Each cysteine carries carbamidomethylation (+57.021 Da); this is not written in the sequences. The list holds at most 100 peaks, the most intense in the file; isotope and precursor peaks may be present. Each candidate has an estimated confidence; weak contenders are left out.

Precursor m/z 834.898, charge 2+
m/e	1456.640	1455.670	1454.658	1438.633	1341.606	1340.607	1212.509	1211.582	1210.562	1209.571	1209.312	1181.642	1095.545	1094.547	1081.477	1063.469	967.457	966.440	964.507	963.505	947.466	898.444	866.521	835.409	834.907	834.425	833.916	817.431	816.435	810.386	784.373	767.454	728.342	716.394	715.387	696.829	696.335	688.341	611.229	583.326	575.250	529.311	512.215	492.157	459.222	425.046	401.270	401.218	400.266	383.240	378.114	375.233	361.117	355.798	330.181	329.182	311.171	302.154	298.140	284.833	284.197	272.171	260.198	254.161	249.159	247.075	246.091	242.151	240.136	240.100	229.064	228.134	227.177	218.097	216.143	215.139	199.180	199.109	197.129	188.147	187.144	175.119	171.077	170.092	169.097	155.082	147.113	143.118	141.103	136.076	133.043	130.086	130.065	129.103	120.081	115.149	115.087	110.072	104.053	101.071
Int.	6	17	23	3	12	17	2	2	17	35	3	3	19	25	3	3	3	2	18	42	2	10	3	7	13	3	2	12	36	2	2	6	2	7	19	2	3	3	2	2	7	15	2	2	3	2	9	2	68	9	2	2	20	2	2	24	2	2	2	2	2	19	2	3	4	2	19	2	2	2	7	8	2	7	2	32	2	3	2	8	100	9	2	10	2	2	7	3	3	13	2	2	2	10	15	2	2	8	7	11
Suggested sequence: TLNMDMFTWEPRK (high, 99%)
Mods: none
Elemental formula: C74H113N19O21S2
Calculated mass: 1667.7800 Da
Matched intensity: 72%
Backbone bonds with an ion: 11 of 12
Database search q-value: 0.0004
Precursor neutral mass: 1667.781 Da
Ions assigned:
187.144 → a2+
400.266 → y3+
963.505 → y7+
816.435 → y6+
1209.571 → y9+
215.139 → b2+
1094.547 → y8+
329.182 → b3+
1454.658 → y11+
361.117 → internal NMD
715.387 → y5+
1095.545 → y8+ iso1
246.091 → internal NM
964.507 → y7+ iso1
1455.670 → y11+ iso1
1340.607 → y10+
120.081 → imm F
529.311 → y4+
1341.606 → y10+ iso1
129.103 → y1-H2O+
383.240 → y3-NH3+
401.270 → y3+ iso1
228.134 → internal LN
188.147 → a2+ iso1
575.250 → b5+
218.097 → internal NM-CO
104.053 → imm M
716.394 → y5+ iso1
147.113 → y1+
254.161 → internal PR
492.157 → internal NMDM
247.075 → internal MD
197.129 → b2-H2O+
784.373 → y12++
130.086 → y1-NH3+
216.143 → b2+ iso1
311.171 → b3-H2O+
378.114 → internal MDM

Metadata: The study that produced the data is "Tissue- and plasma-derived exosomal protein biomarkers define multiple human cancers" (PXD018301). The study's record names Homo sapiens and Mus musculus. Sample conditions: material: exosomes from cell culture supernatant; extract: sequential ultracentrifugation, tryptic digest. Protease used: trypsin. Note that fragmentation was by HCD.